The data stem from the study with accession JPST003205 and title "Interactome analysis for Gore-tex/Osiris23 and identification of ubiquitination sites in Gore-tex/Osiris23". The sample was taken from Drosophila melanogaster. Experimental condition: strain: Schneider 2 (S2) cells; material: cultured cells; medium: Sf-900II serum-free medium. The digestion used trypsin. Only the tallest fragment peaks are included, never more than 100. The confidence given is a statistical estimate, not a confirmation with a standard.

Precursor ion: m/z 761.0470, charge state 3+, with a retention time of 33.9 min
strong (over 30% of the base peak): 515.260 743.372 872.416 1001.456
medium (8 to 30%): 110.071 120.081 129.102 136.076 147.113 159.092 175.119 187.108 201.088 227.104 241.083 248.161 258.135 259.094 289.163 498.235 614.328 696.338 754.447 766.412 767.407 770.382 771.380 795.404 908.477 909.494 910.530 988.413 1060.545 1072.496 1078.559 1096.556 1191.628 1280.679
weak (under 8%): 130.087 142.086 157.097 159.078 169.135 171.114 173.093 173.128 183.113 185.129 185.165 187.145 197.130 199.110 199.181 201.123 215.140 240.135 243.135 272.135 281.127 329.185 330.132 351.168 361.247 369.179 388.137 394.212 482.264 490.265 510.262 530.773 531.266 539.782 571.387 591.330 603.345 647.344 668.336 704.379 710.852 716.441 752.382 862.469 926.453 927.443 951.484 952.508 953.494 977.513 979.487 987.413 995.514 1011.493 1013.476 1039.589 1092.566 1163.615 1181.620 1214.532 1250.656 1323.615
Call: VGEATTHVLSTIAEEEVPENR [confident]
Monoisotopic mass: 2280.1234 Da; Precursor mass error: -1.8 ppm; Cleavages seen: 14 of 20; From protein: Rhea, isoform B (rhea, Q9VSL8); Residues: 660-680; Taxon: Drosophila melanogaster
Peak labels: 515.260: y4, 743.372: y6, 1001.456: y8, 872.416: y7, 614.328: y5, 1072.496: y9, 1078.559: b11-18, 289.163: y2, 908.477: b9, 175.119: y1, 1096.556: b11, 795.404: b8, 696.338: b7, 129.102: a2, 201.088: int EA, 1191.628: b12-18, 767.407: a8, 498.235: y4-17, 259.094: int EE, 241.083: int EE-18, 1280.679: b13, 110.071: imm H, 227.104: int PE, 258.135: y4^2, 539.782: b11-18^2, 215.140: int TI, 201.123: int LS, 187.145: int TI-28, 173.093: int AT, 330.132: int AEE, 995.514: b10, 173.128: int LS-28, 977.513: b10-18, 197.130: int VP, 272.135: y2-17, 157.097: b2, 183.113: int LS-18, 199.110: int PE-28, 388.137: int EEE, 668.336: a7, 169.135: int VP-28, 185.129: int IA